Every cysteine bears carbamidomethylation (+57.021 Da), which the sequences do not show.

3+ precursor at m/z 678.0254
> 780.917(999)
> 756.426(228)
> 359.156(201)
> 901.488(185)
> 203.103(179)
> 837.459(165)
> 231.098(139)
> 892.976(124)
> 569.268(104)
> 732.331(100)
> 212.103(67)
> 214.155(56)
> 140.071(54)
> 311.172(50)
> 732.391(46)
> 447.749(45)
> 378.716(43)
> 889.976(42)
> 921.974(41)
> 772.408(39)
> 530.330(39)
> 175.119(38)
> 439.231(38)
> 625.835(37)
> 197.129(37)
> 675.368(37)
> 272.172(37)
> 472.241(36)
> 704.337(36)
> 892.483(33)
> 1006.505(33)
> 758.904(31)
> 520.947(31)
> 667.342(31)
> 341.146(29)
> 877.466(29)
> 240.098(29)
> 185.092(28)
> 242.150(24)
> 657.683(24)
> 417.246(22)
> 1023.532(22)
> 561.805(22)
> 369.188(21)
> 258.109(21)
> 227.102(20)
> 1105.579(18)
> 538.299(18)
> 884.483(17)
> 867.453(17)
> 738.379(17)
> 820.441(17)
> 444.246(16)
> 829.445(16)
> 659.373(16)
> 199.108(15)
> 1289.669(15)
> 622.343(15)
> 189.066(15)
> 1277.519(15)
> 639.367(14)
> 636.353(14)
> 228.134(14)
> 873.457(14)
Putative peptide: TEQLPNVQVEGPTPNRPR [0.99]
Modified residues: none
Monoisotopic mass: 2031.0498 Da
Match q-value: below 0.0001
Protein match: Cytokine receptor common subunit beta (Csf2rb, P26955)
Location: 566-583
Observed mass: 2031.054 Da
Peak identities: 780.92 = y_14²⁺ | 359.16 = b_3 | 901.49 = y_16²⁺ | 203.10 = a_2 | 231.10 = b_2 | 892.98 = y_16-NH3²⁺ | 212.10 = PN internal | 214.16 = QL-CO internal | 311.17 = PNV internal | 732.39 = y_13²⁺ | 447.75 = y_8²⁺ | 772.41 = y_14-NH3²⁺ | 175.12 = y_1 | 439.23 = PNVQ internal | 625.84 = y_11²⁺ | 675.37 = y_12²⁺ | 272.17 = y_2 | 472.24 = b_4 | 892.48 = y_16-H2O²⁺ | 1006.51 = y_9-NH3 | 667.34 = PNVQVE internal | 341.15 = b_3-H2O | 877.47 = y_8-NH3 | 240.10 = EQ-H2O internal | 242.15 = QL internal | 1023.53 = y_9 | 561.81 = y_10²⁺ | 258.11 = EQ internal | 1105.58 = y_10-NH3 | 538.30 = PNVQV internal | 820.44 = y_7-NH3 | 444.25 = a_4 | 199.11 = PT internal | 622.34 = y_5-NH3 | 639.37 = y_5 | 228.13 = VQ internal

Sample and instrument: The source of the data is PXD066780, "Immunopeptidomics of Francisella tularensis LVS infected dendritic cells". Protease: none. The mass spectrometer was Q Exactive.